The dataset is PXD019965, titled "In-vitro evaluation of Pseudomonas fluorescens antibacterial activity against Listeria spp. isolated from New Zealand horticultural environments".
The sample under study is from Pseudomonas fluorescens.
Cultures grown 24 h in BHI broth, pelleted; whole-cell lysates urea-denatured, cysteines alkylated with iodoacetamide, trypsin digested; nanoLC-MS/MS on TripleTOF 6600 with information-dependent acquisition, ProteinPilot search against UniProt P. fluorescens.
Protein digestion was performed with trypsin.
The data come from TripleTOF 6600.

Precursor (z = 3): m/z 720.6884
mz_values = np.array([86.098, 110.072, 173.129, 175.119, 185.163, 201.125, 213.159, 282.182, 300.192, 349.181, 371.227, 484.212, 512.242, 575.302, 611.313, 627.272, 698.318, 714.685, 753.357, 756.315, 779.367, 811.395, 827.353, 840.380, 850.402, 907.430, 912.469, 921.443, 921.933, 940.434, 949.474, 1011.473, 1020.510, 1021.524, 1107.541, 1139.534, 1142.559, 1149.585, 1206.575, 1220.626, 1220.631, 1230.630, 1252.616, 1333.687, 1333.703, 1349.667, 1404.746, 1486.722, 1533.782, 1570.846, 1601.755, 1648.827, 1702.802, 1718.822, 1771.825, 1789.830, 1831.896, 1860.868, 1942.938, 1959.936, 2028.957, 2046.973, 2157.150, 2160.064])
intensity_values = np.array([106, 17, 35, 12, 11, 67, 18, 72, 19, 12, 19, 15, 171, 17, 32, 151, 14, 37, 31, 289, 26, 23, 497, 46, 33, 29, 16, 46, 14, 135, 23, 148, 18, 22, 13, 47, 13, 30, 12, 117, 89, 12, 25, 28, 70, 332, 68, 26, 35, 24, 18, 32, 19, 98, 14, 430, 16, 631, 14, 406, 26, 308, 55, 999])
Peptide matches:
- LSVASTDHPLQALAEDYSSR: very high
Modified residues: none | Mass error: -2.8 ppm | Bond coverage: 18 of 19 | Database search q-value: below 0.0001 | Order not shown by the fragments: none
Interpreted peaks:
m/z 175.119: y1
m/z 349.181: y3
m/z 512.242: y4
m/z 627.272: y5
m/z 756.315: y6
m/z 827.353: y7
m/z 940.434: y8
m/z 1011.473: y9
m/z 1139.534: y10
m/z 1252.616: y11
m/z 1349.667: y12
m/z 1486.722: y13
m/z 1601.755: y14
m/z 1702.802: y15
m/z 1789.830: y16
m/z 1860.868: y17
m/z 1959.936: y18
m/z 2046.973: y19
m/z 201.125: b2
m/z 300.192: b3
m/z 371.227: b4
m/z 811.395: b8
m/z 1021.524: b10
m/z 1149.585: b11
m/z 575.302: b11(2+)
m/z 1220.626: b12
m/z 1333.703: b13
m/z 1404.746: b14
m/z 1533.782: b15
m/z 1648.827: b16
m/z 1771.825: y16-H2O
m/z 921.933: y17-H2O(2+)
m/z 2028.957: y19-H2O
m/z 282.182: b3-H2O
m/z 173.129: a2
m/z 714.685: p-H2O(3+)
m/z 2160.064: p
m/z 86.098: imm L/I
m/z 110.072: imm H
Probably mixed in: IVILPNDHLETPHFEVQR [z=3] - b2 213.159, y7 912.469, y9 1142.559, y14 1718.822, y15 1831.896